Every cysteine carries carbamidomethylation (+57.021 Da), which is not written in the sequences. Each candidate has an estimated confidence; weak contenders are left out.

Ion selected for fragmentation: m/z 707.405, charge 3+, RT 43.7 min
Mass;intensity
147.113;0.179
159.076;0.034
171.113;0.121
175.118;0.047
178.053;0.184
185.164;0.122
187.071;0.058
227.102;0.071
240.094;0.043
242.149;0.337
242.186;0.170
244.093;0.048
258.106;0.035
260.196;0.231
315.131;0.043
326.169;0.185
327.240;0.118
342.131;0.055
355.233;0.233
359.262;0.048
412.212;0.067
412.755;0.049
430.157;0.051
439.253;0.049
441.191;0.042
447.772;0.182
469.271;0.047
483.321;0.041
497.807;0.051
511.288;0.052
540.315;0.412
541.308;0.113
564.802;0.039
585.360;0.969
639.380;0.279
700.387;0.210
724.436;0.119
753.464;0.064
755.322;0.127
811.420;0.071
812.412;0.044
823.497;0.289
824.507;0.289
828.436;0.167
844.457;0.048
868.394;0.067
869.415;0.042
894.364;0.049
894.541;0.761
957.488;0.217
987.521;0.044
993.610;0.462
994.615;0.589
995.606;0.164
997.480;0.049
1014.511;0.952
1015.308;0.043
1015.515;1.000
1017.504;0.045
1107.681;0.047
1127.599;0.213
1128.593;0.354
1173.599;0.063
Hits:
- AGIIKPGSVAVIGEQDPEVLK (confidence 99%)
Molecular formula: C95H162N24O30
Monoisotopic mass: 2119.1889 Da
Share of listed intensity explained: 71%
Backbone bonds with an ion: 15 of 20
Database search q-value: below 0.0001
Protein's organism: Amycolatopsis mediterranei
Order taken from the database: A1-I3, P6-S8, P17-E18
Ions assigned:
1015.515 → y9 13C
585.360 → y5
1014.511 → y9
894.541 → b10
993.610 → b11
242.149 → b3
823.497 → b9
824.507 → b9 13C
355.233 → b4
260.196 → y2
957.488 → y8
1127.599 → y10
700.387 → y6
326.169 → int(PEV)
447.772 → b10²⁺
147.113 → y1
242.186 → y2-H2O
828.436 → y7
171.113 → int(GI)
724.436 → b8
327.240 → a4
227.102 → int(PE)
811.420 → y7-NH3
187.071 → int(GE)
342.131 → int(DPE)
511.288 → int(PGSVAV)
430.157 → int(GEQD)
997.480 → y9-NH3
439.253 → b10-NH3²⁺
359.262 → y3
244.093 → int(QD)
315.131 → int(GEQ)
483.321 → b5
258.106 → int(EQ)
159.076 → int(GE-CO)

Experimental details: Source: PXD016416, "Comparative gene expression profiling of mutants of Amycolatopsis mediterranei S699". The sample under study is from Amycolatopsis mediterranei S699. Recorded for this sample: material: cells. Digested with trypsin. Instrument | Q Exactive.